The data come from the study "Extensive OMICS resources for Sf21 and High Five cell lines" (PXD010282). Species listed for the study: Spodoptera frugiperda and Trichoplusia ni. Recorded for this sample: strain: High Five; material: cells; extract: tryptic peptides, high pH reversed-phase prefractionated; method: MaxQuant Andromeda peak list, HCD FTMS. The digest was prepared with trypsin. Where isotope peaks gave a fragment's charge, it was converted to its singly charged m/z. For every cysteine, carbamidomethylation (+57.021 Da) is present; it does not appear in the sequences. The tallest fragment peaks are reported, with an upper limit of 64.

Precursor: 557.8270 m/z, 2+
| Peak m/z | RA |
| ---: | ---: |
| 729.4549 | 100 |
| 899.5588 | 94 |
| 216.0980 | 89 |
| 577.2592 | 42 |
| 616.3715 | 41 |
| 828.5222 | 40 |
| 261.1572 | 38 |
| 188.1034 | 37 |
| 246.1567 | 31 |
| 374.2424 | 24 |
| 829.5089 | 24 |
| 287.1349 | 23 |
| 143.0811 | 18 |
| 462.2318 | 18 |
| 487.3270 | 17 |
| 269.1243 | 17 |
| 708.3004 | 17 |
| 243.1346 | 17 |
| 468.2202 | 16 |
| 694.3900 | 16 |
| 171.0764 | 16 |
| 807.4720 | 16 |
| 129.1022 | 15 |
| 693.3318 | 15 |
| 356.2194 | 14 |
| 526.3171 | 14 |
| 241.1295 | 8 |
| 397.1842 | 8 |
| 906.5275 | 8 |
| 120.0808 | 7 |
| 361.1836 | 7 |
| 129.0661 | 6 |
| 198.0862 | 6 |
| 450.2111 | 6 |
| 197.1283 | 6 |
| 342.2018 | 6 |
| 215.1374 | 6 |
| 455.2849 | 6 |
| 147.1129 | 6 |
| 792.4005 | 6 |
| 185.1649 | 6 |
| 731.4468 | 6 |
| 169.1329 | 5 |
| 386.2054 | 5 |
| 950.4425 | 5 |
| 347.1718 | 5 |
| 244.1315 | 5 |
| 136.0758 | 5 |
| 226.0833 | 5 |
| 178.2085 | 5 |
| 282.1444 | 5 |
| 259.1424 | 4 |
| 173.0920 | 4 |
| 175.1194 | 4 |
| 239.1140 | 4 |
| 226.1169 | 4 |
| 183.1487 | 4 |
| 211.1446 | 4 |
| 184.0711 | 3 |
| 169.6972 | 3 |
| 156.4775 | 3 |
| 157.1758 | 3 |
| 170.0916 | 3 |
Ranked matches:
#1 NTAVLELLNK (0.99)
Elemental formula: C49H87N13O16
Calculated mass: 1113.6394 Da
Error: +0.1 ppm
Share of listed intensity explained: 60%
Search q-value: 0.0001
Species: Trichoplusia ni
Precursor neutral mass: 1113.639 Da
Explained peaks: 147.11 = y1; 261.16 = y2; 374.24 = y3; 487.33 = y4; 616.37 = y5; 729.45 = y6; 828.52 = y7; 899.56 = y8; 216.10 = b2; 287.13 = b3; 386.21 = b4; 129.10 = y1-H2O; 244.13 = y2-NH3; 198.09 = b2-H2O; 269.12 = b3-H2O; 188.10 = a2; 259.14 = a3; 173.09 = int TA; 243.13 = int LE; 342.20 = int VLE; 356.22 = int LEL